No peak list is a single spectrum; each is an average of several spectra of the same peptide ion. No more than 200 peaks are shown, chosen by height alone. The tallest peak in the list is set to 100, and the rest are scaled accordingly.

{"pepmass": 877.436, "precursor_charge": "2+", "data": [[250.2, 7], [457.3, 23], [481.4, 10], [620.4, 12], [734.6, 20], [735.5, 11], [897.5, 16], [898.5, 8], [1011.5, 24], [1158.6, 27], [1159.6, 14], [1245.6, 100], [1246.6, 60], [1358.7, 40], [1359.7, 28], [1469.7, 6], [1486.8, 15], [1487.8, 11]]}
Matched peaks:
* 457.3 = y5
* 620.4 = y6
* 734.6 = y7
* 897.5 = y8
* 1011.5 = y9
* 1158.6 = y10
* 1245.6 = y11
* 1358.7 = y12
* 1486.8 = y13
* 1469.7 = y13-NH3
* 250.2 = b3-H2O
* 481.4 = a5
* 735.5 = y7 13C
* 898.5 = y8 13C
* 1159.6 = y10 13C
* 1246.6 = y11 13C
* 1359.7 = y12 13C
* 1487.8 = y13 13C
Top candidate: GPIQISFNYNYGPAGR
Match probability: 0.99
Mods: none
Residues the ladder does not order: G1-I3, G12-R16

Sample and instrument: Sample species: Zea mays. Precursor fragmentation: HCD. Fragment m/z values are accurate only to about 0.5.